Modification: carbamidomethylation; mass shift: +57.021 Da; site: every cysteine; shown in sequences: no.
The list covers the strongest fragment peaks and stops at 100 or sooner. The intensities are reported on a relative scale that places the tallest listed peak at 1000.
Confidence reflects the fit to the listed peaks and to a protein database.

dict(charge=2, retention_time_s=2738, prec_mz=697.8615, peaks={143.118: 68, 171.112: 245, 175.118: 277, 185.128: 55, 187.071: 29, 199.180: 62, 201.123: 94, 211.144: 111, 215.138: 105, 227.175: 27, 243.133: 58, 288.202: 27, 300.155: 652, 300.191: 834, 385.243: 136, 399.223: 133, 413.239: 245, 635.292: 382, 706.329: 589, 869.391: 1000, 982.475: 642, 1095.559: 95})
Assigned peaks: 143.12 -> a2; 171.11 -> b2; 175.12 -> y1; 187.07 -> GE internal; 199.18 -> IL-28 internal; 215.14 -> EI-28 internal; 227.18 -> IL internal; 243.13 -> EI internal; 300.16 -> b3; 385.24 -> a4; 413.24 -> b4; 635.29 -> y6; 706.33 -> y7; 869.39 -> y8; 982.48 -> y9; 1095.56 -> y10
Proposed peptide: LGEILYAGCGVSR 99%
Mods: only the fixed ones
Formula: C60H99N17O19S
Neutral mass: 1393.708 Da

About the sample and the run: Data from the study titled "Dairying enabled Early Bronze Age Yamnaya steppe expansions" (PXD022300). Sample details: organism: Homo sapiens; material: dental calculus (ancient). Digestion of the proteins employed trypsin. Instrument of acquisition: Q Exactive HF.